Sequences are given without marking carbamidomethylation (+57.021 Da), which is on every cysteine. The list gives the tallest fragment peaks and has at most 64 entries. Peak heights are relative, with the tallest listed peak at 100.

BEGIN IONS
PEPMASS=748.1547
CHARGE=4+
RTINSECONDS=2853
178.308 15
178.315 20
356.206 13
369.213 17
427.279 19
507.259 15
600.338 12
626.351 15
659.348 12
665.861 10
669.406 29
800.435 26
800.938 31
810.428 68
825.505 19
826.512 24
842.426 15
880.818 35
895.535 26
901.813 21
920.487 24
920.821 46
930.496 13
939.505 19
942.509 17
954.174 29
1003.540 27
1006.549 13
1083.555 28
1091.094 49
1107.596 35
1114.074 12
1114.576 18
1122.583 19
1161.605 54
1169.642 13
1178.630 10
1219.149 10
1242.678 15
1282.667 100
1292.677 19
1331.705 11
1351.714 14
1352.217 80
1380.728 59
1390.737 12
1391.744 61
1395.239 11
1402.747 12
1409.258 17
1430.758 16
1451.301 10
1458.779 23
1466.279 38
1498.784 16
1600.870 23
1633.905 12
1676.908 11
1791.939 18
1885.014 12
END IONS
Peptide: LTGM(ox)AFRVPTANVSVVDLTCRLEKPAK
Posterior probability: 0.99
Chemical formula: C130H221N37O39S2 | Precursor error: +0.3 ppm | Cleavages seen: 17 of 26 | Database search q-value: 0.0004 | Protein's organism: Homo sapiens | Measured neutral mass: 2988.590 Da | Order not shown by the fragments: L1-T2, M4-A5, F6-R7, V8-P9, S14-V16, L18-T19, L22-E23, K24-P25
Assigned peaks: 369.21 internal VPTA | 427.28 z4 | 507.26 c5 | 600.34 z10 2+ | 665.86 y11 2+ | 669.41 z6 | 800.44 z14 2+ | 800.94 z14 2+ isotope | 810.43 c7 | 825.51 z7 | 826.51 z7+H | 920.49 z25 3+ | 920.82 z25 3+ isotope | 930.50 c25 3+ | 942.51 z17 2+ | 954.17 c26 3+ | 1003.54 c19 2+ | 1006.55 c9 | 1083.56 c20 2+ | 1091.09 z20 2+ | 1107.60 c10 | 1161.61 b11 | 1178.63 c11 | 1242.68 z22 2+ | 1282.67 c23 2+ | 1292.68 c12 | 1351.71 z24 2+ | 1390.74 c13-H | 1391.74 c13 | 1395.24 c25 2+ | 1430.76 c26 2+ | 1600.87 z14+H | 1676.91 c16 | 1791.94 c17 | 1885.01 z17+H

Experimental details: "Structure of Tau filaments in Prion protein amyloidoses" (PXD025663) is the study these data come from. Organism: Homo sapiens. Sample conditions: material: frontal cortex; clinical group: Alzheimer disease; extract: sarkosyl-insoluble Tau fraction. Peptides were generated by digestion with trypsin. Which instrument and fragmentation? Orbitrap Fusion Lumos and EThcD.